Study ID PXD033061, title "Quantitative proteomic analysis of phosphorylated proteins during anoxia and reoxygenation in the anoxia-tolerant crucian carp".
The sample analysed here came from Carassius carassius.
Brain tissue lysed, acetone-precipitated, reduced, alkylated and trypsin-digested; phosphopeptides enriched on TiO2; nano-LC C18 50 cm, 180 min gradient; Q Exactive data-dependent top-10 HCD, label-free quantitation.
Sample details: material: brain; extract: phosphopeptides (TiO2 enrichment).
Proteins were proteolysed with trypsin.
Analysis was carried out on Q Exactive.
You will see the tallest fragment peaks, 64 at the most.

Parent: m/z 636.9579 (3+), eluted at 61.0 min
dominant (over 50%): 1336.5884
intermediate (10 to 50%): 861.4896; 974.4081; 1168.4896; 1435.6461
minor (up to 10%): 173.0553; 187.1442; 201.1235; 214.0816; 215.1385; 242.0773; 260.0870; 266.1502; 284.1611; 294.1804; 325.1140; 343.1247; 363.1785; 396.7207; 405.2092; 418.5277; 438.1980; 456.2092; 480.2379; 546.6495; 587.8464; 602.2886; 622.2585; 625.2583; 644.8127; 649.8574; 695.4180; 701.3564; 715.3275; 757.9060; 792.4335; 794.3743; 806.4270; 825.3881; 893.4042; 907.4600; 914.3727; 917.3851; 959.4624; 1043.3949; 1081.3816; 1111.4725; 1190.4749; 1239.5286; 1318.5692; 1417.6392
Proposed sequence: DGSTIVPAGHGSDYEEFK
Conf.: 0.99
Mods: none | Chemical formula: C83H121N21O31 | Theoretical neutral mass: 1907.8537 Da | Error: -1.0 ppm | Explained intensity: 76% | Cleavages seen: 11 of 17 | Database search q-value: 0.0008 | From protein: Coactosin-like protein (LOC113118236, A0A6P6RD08) | Neutral mass: 1907.852 Da
Assignments:
173.0553 → b2
187.1442 → internal TI-28
215.1385 → internal TI
242.0773 → b3-18
260.0870 → b3
294.1804 → y2
343.1247 → b4-18
363.1785 → internal PAGH
405.2092 → y3-18
456.2092 → b5-18
715.3275 → y5
825.3881 → y15(2+)
917.3851 → y7
974.4081 → y8
1111.4725 → y9
1168.4896 → y10
1239.5286 → y11
1318.5692 → y12-18
1336.5884 → y12
1417.6392 → y13-18
1435.6461 → y13